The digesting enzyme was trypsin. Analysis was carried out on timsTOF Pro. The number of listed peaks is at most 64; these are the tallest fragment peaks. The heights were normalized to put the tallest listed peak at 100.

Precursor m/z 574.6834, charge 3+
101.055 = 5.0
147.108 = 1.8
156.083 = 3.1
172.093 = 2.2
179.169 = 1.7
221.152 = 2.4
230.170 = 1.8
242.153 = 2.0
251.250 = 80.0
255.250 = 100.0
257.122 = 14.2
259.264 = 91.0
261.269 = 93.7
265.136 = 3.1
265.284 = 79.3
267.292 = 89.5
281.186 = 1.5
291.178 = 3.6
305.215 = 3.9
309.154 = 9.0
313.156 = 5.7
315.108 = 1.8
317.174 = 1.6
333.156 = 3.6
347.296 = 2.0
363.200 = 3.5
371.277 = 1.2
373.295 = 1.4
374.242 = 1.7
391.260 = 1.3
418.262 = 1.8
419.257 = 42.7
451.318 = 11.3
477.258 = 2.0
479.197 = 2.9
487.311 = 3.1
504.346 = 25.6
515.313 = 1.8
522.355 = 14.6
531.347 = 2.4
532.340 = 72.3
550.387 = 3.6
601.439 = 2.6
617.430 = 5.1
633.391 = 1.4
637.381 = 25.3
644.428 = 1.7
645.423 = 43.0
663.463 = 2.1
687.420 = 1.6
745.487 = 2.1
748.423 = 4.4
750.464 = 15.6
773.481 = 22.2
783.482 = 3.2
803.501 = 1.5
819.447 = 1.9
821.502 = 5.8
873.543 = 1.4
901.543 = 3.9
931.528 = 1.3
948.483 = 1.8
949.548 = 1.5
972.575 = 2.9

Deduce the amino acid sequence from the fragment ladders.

From precursor m/z 574.6834 and charge 3+, the neutral mass comes to 1721.028 Da.

With water plus a proton (19.018) as the starting point, the y ladder from the C-terminus reads:
y1 451.318: +432.300 = K(+304.21)
y2 522.355: +71.037 = A
y3 637.381: +115.026 = D
y4 750.464: +113.083 = L/I
y5 821.502: +71.038 = A
Delta (MH+ - last y): 900.53 = unidentified residues

The b series goes from the N-terminus, and its starting value is a proton (1.007):
b1 419.257: +418.250 = N with the terminal +304.21
b2 532.340: +113.083 = L/I
b3 645.423: +113.083 = L/I
b4 773.481: +128.058 = Q
b5 901.543: +128.062 = Q
b6 972.575: +71.032 = A

Sequence matched: [TMTpro]-NIIQQAIDAK[TMTpro] (theoretical mass 1721.033 Da). The steps do not tell L from I, so the letters chosen there are not shown by the ladders.

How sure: near certain
Identified fragments: intact tag 305.215, a1 391.260, b1 419.257, y1 451.318, a2 504.346, b2-NH3 515.313, y2 522.355, b2 532.340, a3 617.430, y3 637.381, b3 645.423, a4 745.487, y4 750.464, b4 773.481, y5 821.502, a5 873.543, b5 901.543, b6 972.575